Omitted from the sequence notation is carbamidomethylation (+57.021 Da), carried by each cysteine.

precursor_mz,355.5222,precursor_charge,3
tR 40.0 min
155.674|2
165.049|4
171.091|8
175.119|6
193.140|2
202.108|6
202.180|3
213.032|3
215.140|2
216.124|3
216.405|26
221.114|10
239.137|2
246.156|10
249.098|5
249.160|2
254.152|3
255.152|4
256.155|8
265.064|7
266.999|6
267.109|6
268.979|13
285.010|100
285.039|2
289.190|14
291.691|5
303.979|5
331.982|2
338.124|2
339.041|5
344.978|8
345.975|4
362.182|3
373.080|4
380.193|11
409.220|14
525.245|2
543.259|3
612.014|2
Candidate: EHLYLYAR
ID confidence: very high, 99%
Modified residues: none | Formula: C50H73N13O13 | Precursor mass error: -0.3 ppm | Cleavages seen: 6 of 7 | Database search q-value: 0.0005
Peak assignments:
155.674|2 [unassigned]
165.049|4 [unassigned]
171.091|8 [unassigned]
175.119|6 [y1]
193.140|2 [unassigned]
202.108|6 [unassigned]
202.180|3 [unassigned]
213.032|3 [unassigned]
215.140|2 [unassigned]
216.124|3 [unassigned]
216.405|26 [unassigned]
221.114|10 [unassigned]
239.137|2 [unassigned]
246.156|10 [y2]
249.098|5 [b2-H2O]
249.160|2 [unassigned]
254.152|3 [unassigned]
255.152|4 [unassigned]
256.155|8 [unassigned]
265.064|7 [unassigned]
266.999|6 [unassigned]
267.109|6 [b2]
268.979|13 [unassigned]
285.010|100 [unassigned]
285.039|2 [unassigned]
289.190|14 [unassigned]
291.691|5 [unassigned]
303.979|5 [unassigned]
331.982|2 [unassigned]
338.124|2 [unassigned]
339.041|5 [unassigned]
344.978|8 [unassigned]
345.975|4 [unassigned]
362.182|3 [b3-H2O]
373.080|4 [unassigned]
380.193|11 [b3]
409.220|14 [y3]
525.245|2 [b4-H2O]
543.259|3 [b4]
612.014|2 [unassigned]

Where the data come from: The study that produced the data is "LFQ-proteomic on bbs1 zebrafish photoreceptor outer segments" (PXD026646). The sample was taken from Danio rerio. The proteins had been digested by trypsin. How were the spectra acquired? On Q Exactive HF, using HCD.